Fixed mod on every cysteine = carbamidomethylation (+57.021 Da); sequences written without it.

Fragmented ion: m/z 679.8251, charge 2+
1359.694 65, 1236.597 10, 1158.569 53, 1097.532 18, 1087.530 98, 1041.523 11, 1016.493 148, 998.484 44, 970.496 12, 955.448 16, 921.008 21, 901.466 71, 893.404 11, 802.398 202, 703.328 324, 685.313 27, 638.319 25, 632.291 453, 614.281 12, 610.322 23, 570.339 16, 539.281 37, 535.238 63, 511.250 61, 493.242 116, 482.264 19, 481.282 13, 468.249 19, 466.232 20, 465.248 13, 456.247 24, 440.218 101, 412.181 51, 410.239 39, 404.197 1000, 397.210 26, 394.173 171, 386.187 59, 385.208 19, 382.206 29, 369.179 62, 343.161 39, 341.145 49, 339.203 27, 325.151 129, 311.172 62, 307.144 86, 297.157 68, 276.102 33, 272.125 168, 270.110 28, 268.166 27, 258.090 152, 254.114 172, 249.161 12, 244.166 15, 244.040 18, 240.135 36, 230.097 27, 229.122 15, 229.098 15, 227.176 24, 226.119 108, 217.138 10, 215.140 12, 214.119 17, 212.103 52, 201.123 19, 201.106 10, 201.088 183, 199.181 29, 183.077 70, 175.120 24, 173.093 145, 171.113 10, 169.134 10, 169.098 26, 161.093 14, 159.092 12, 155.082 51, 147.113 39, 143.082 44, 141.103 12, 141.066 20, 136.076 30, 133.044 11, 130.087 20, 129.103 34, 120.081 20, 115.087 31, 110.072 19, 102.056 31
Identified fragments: 147.113 y1, 307.144 y2, 404.197 y3, 535.238 y4, 632.291 y5, 703.328 y6, 802.398 y7, 901.466 y8, 1016.493 y9, 1087.530 y10, 1158.569 y11, 201.088 b2, 272.125 b3, 343.161 b4, 129.103 y1-H2O, 130.087 y1-NH3, 386.187 y3-H2O, 998.484 y9-H2O, 183.077 b2-H2O, 254.114 b3-H2O, 325.151 b4-H2O, 638.319 b7-H2O, 102.056 a1, 173.093 a2, 115.087 int AA-CO, 141.103 int AP-CO, 143.082 int AA, 169.098 int AP, 171.113 int VA, 214.119 int AAA, 230.097 int PC-CO, 258.090 int PC, 268.166 int VAP, 385.208 int AS(fo)VV, 133.044 Imm-C(cam)
Leading candidate: EAAAS(fo)VVAPMPCK
Conf.: 0.90
Modified residues: formylation on S5; Elemental formula: C57H95N15O19S2; Precursor mass error: -1.0 ppm; Matched intensity: 68%; Backbone bonds with an ion: 11 of 12; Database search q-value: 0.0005; Organism: Sordaria macrospora; Observed mass: 1357.636 Da; Order not shown by the fragments: E1-A2

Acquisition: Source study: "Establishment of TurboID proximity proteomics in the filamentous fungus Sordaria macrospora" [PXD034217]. Species sampled: Sordaria macrospora. Conditions of this sample: material: mycelium; medium: Sordaria Westergaard's medium with 50 nM biotin and 40 mg/L arginine; time: 4 days growth; treatment: biotin boost 10 µM, 30 min; extract: biotin affinity purification (Strep-Tactin). enzyme=trypsin. The instrument in this experiment was Q Exactive HF. Fragment m/z values are singly charged equivalents where a charge could be assigned, and as recorded otherwise.